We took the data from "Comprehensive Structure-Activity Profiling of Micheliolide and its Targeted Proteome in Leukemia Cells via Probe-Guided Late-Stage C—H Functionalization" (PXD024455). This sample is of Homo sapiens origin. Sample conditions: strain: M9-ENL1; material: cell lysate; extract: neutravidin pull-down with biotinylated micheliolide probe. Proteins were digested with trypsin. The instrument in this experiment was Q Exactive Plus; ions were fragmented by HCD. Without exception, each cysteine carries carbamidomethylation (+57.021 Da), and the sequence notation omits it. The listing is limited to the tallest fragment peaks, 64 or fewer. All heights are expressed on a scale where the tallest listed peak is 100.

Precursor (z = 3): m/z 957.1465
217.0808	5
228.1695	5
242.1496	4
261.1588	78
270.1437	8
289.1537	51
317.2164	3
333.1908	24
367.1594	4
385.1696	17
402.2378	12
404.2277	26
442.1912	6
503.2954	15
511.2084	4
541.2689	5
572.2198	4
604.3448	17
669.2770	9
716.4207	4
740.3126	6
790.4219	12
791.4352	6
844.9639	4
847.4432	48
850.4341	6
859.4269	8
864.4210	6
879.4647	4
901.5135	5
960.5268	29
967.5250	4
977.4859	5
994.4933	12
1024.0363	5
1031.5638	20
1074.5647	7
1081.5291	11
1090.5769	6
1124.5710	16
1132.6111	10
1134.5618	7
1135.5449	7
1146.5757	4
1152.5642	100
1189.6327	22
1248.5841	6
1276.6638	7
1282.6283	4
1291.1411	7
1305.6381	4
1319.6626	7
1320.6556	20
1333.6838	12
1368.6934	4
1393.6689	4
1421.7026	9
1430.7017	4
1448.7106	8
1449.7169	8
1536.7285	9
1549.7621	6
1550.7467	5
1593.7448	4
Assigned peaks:
333.1908	y2 +WK
404.2277	y3 +A
604.3448	y5 +TV
790.4219	y6 +W
847.4432	y7 +G
960.5268	y8 +L
1031.5638	y9 +A
1132.6111	y10 +T
1189.6327	y11 +G
1276.6638	y12 +S
1333.6838	y13 +G
1448.7106	y14 +D
1549.7621	y15 +T
859.4269	y17^2 +PA
1291.1411	y25^2
289.1537	b2 +[+26.0157]-YV
402.2378	b3 +L
879.4647	b7
994.4933	b8 +D
1081.5291	b9 +S
541.2689	b9^2
1152.5642	b10 +A
1320.6556	b12 +PA
1421.7026	b13 +T
1536.7285	b14 +D
1593.7448	b15 +G
1430.7017	y14-H2O
1282.6283	y25-NH3^2
1134.5618	b10-H2O
1135.5449	b10-NH3
261.1588	a2
1124.5710	a10
217.0808	int. TD
242.1496	int. ALG
270.1437	int. PAT
385.1696	int. PATD
442.1912	int. PATDG
1449.7169	y14 M+1
Leading candidate: [+26.0157]-YVLTGRYDSAPATDGSGTALGWTVAWK
Reliability: more likely than not, 80%
Measured neutral mass: 2868.418 Da